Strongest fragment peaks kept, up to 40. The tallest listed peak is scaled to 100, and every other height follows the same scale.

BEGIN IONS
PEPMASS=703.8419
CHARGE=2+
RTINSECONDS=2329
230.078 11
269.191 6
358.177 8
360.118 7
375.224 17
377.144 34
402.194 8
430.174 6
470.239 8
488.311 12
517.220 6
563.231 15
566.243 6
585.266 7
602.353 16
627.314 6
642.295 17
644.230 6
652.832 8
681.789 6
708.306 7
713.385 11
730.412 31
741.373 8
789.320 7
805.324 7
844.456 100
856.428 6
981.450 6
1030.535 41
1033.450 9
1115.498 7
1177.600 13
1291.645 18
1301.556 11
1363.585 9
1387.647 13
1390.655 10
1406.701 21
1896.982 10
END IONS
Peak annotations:
b2: 230.078
b3-NH3: 360.118
y3: 375.224
b3: 377.144
NQNI internal: 470.239
y4: 488.311
b4: 563.231
y5: 602.353
y6-NH3: 713.385
y6: 730.412
b6: 805.324
y7: 844.456
y8: 1030.535
y9: 1177.600
ID: NDFWNQNIDIK
Certainty: 99%
Modifications: none; Chemical formula: C63H91N17O20; Precursor error: +4.7 ppm; Intensity explained: 58%; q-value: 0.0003; Neutral mass: 1405.669 Da; Cleavage: one end was not made by the enzyme

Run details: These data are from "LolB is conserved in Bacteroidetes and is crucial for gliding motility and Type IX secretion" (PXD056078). Sample from Flavobacterium johnsoniae. Protease used: trypsin. Acquisition was done on timsTOF Pro.